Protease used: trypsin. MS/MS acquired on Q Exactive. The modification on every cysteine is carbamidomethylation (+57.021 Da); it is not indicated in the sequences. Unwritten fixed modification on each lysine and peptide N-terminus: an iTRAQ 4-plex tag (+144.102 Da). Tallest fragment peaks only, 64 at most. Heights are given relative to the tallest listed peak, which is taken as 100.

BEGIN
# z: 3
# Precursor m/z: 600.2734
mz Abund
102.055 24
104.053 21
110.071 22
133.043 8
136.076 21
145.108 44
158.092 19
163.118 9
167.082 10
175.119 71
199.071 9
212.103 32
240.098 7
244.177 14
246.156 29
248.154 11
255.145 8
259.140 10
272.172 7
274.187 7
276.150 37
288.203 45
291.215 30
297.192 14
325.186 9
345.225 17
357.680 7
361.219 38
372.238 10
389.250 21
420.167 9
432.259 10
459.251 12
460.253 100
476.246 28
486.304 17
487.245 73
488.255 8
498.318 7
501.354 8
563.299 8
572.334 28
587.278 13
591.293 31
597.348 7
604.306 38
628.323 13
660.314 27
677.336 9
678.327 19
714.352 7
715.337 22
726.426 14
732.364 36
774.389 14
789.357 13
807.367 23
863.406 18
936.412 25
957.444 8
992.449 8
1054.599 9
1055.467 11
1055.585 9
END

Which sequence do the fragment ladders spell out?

Precursor m/z = 600.2734, charge = 3+, neutral mass = 1797.798 Da.

y ladder, read from the C-terminal end, beginning with water plus a proton (19.018):
y1 175.119: +156.101 = R
y2 274.187: +99.068 = V
y3 361.219: +87.032 = S
y4 476.246: +115.027 = D
y5 604.306: +128.060 = Q
y6 732.364: +128.058 = Q
y7 863.406: +131.042 = M
y8 992.449: +129.043 = E
Going from the last y ion to the whole peptide (MH+): 806.36 = an open gap

b ions read from the N-terminal end; the starting point is a proton (1.007):
b1 246.156: +245.149 = T with the terminal +144.10
b2 345.225: +99.069 = V
b3 460.253: +115.028 = D
b4 591.293: +131.040 = M
b5 678.327: +87.034 = S
b6 807.367: +129.040 = E
b7 936.412: +129.045 = E

The peptide matched here is TVDMSEEMQQDSVR; its mass is calculated as 1797.799 Da.

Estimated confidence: almost certain, 99%
Annotated peaks: 102.055 E immonium | 104.053 M immonium | 145.108 cleaved tag | 158.092 y1-NH3 | 175.119 y1 | 246.156 b1 | 274.187 y2 | 345.225 b2 | 357.680 y6-H2O++ | 361.219 y3 | 432.259 a3 | 460.253 b3 | 476.246 y4 | 563.299 a4 | 587.278 y5-NH3 | 591.293 b4 | 604.306 y5 | 660.314 b5-H2O | 678.327 b5 | 714.352 y6-H2O | 715.337 y6-NH3 | 732.364 y6 | 789.357 b6-H2O | 807.367 b6 | 863.406 y7 | 936.412 b7 | 992.449 y8